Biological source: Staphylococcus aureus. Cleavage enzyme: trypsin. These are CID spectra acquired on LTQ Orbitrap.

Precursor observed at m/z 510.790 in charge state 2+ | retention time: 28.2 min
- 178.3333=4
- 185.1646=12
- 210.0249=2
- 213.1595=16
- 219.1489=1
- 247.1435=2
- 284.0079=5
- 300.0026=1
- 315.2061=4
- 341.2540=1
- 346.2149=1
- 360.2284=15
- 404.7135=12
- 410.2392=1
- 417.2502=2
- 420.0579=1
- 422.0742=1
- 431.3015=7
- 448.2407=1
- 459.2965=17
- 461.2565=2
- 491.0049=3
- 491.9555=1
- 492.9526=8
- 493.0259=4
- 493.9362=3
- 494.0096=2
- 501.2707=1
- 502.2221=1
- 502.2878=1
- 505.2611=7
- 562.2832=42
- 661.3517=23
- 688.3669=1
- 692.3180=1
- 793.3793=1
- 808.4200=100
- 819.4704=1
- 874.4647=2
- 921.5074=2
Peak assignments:
y4 448.2407
y5 +G 505.2611
y6 +G 562.2832
y7 +V 661.3517
y8 +F 808.4200
y8++ 404.7135
y9 +L 921.5074
y9++ 461.2565
b2 +VL 213.1595
b3 +F 360.2284
b4 +V 459.2965
b7 +GGD 688.3669
b9 +SV 874.4647
y3-H2O 315.2061
a2 185.1646
a4 431.3015
int FV-CO 219.1489
int FV 247.1435
int LFVG 417.2502
Shortlist:
- VLFVGGDSVK - confident
Modifications: none
Molecular formula: C47H77N11O14
Matched intensity: 86%
Backbone bonds with an ion: 8 of 9
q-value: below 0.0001
Protein: Large ribosomal subunit protein bL21 (rplU, Q93EP0)
Position in protein: 38-47
Protein's organism: Staphylococcus aureus
Residues the ladder does not order: S8-V9